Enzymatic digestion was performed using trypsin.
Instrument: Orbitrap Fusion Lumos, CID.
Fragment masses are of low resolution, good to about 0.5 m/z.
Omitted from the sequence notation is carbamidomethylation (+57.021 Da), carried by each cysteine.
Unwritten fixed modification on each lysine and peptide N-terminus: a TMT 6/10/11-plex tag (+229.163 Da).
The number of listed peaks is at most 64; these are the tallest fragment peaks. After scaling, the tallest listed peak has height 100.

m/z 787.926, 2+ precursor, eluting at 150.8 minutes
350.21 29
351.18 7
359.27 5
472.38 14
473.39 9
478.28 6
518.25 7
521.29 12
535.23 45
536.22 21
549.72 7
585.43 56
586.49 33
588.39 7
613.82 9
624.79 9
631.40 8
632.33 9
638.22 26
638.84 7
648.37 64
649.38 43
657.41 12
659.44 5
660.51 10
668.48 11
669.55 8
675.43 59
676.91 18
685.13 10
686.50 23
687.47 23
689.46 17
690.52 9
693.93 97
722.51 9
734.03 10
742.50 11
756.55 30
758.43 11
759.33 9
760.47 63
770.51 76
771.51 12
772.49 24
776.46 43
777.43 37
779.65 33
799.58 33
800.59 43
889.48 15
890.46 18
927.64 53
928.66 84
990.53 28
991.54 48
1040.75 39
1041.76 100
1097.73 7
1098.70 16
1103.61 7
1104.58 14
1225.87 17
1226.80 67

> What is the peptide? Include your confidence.
EIITLQLGQCGN, probability 99%

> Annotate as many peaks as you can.
648.37,y6
585.43,b3
927.64,b6
535.23,y5
776.46,y7
1040.75,b7
799.58,b5
350.21,y3
990.53,y9
686.50,b4
536.22,y5+i
1225.87,b9
889.48,y8
472.38,b2
758.43,y7-H2O
668.48,b4-H2O
518.25,y5-NH3
1097.73,b8
1103.61,y10
351.18,y3+i
478.28,y4
359.27,b1

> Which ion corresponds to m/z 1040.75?
The m/z 1040.75 peak is b7, meaning the first 7 residues (EIITLQL), charge 1+.

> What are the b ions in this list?
b1, b2, b3, b4, b5, b6, b7, b8 and b9.

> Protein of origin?
Tubulin gamma-2 chain (TUBG2, Q9NRH3), residues 4 to 15; it is shared, with other genes numbering 1.

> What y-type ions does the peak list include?
y3, y4, y5, y6, y7, y8, y9 and y10.